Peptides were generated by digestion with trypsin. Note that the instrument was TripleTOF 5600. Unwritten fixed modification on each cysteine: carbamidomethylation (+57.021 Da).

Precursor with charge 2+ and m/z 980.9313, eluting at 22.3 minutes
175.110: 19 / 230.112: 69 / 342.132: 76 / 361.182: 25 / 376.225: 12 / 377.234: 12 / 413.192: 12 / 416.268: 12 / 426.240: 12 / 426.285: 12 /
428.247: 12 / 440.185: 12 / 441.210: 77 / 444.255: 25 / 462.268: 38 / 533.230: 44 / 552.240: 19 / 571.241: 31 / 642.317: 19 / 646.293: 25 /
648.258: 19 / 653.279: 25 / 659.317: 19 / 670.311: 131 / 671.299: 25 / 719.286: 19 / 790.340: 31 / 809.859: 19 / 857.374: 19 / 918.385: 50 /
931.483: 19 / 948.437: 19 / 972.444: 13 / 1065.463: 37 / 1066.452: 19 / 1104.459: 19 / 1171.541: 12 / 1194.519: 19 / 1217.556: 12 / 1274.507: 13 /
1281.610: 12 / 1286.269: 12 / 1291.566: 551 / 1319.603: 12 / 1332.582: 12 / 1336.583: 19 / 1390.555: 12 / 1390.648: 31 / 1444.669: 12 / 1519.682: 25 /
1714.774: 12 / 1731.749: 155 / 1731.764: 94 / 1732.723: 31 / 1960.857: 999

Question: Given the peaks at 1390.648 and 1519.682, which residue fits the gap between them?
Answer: The gap comes to 129.034. The residue that fits is glutamate (E), residue mass 129.043.

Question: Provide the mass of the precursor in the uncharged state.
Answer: 1959.848 Da, which is the difference m/z − 1.00728 multiplied by 2.

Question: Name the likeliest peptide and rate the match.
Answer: TQPDEVPEFGAAADGDADR (very high)

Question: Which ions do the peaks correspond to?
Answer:
230.11 → b2
342.13 → internal-PDE
361.18 → y3
533.23 → y5
571.24 → b5
642.32 → a6
646.29 → y13(2+)
648.26 → y6
653.28 → b6-NH3
670.31 → b6
719.29 → y7
790.34 → y8
857.37 → y17-H2O(2+)
918.39 → y10
1065.46 → y11
1171.54 → b11
1194.52 → y12
1274.51 → y13-NH3
1291.57 → y13
1390.65 → y14
1519.68 → y15
1731.75 → y17
1960.86 → precursor